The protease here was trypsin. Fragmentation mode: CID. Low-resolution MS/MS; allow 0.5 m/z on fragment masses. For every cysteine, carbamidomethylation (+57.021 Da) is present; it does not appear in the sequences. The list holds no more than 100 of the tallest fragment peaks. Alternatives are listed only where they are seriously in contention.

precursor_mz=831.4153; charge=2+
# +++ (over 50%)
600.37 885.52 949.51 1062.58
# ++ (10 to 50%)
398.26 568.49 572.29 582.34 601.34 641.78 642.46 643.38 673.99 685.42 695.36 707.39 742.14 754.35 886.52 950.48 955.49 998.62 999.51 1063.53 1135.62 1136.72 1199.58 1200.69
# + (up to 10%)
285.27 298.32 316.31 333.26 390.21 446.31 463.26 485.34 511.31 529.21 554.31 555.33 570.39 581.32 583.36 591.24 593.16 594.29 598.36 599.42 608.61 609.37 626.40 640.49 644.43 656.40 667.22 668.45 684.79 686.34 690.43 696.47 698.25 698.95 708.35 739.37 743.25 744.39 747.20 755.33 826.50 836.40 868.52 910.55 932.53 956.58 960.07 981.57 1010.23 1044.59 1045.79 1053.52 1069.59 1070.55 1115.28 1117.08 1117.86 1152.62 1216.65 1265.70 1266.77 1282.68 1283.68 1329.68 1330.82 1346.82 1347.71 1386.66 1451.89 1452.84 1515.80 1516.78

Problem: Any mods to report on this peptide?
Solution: Yes, this peptide carries oxidation on M10.

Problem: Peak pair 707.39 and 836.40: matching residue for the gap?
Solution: A difference of 129.01 is observed; it matches glutamate (E), residue mass 129.04.

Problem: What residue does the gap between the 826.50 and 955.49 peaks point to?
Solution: The gap comes to 128.99. The residue that fits is glutamate (E), residue mass 129.04.

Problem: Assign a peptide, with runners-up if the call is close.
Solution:
  DSIFHILENM[Oxidation]LGEK	secure, 99%

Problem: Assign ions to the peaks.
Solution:
333.26 y(3)
446.31 y(4)
707.39 y(6)
836.40 y(7)
949.51 y(8)
1062.58 y(9)
1199.58 y(10)
1346.82 y(11)
673.99 y(11)^2
463.26 b(4)
826.50 b(7)
955.49 b(8)
1069.59 b(9)
1216.65 b(10)
1329.68 b(11)
1386.66 b(12)
1515.80 b(13)
690.43 y(6)-NH3
932.53 y(8)-NH3
1044.59 y(9)-H2O
582.34 b(5)-H2O
695.36 b(6)-H2O
572.29 a(5)
685.42 a(6)
600.37 b(5) or y(10)^2
583.36 b(5)-H2O isotope
696.47 b(6)-H2O isotope
708.35 y(6) isotope
950.48 y(8) isotope
956.58 b(8) isotope
1045.79 y(9)-H2O isotope
1063.53 y(9) isotope
1070.55 b(9) isotope
1200.69 y(10) isotope
1330.82 b(11) isotope
1516.78 b(13) isotope

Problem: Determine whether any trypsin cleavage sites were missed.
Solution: Missed sites: 0.